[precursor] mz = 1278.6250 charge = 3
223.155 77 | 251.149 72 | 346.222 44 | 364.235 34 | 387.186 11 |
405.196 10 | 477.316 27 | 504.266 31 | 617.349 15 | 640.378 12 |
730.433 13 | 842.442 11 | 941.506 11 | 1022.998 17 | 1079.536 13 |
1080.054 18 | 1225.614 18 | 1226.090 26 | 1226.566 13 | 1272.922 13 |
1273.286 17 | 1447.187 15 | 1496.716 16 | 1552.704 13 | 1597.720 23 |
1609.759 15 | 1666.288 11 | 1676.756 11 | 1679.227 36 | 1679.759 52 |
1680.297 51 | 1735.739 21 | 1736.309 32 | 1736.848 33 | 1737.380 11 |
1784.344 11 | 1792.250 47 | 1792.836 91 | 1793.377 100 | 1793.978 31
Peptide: HILIYSDVAQEDGGRYQVITNGGQC[Carbamidomethyl]EAELIVEEK
Confidence: probable, 90%
Formula: C165H261N45O58S; Monoisotopic mass: 3832.8578 Da; Precursor mass error: -1.2 ppm; From protein: Myosin-binding protein C, fast-type (Mybpc2, Q5XKE0); Residues: 399-432; Species: Mus musculus; Observed mass: 3832.853 Da
Assigned peaks: a2 223.16, b2 251.15, b3-H2O 346.22, b3 364.24, y4 504.27, b4 477.32, y29 2+ 1597.72, y22 2+ 1225.61, b18 2+ 1023.00, y27 2+ 1496.72, y26 2+ 1447.19, y5 617.35, y6 730.43, b19 2+ 1079.54, b28 2+ 1552.70, b5 640.38, b8 941.51, y15 1676.76, y3-H2O 387.19, b7 842.44, y3 405.20

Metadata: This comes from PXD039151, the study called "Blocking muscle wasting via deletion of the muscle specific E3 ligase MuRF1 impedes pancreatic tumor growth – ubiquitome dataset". Source organism: Mus musculus. Sample conditions: material: tibialis anterior muscle (pooled); extract: diGly (K-ε-GG) ubiquitin remnant peptide enrichment. Enzyme used for proteolysis: trypsin. Instrument = Orbitrap Fusion Lumos; fragmentation = HCD.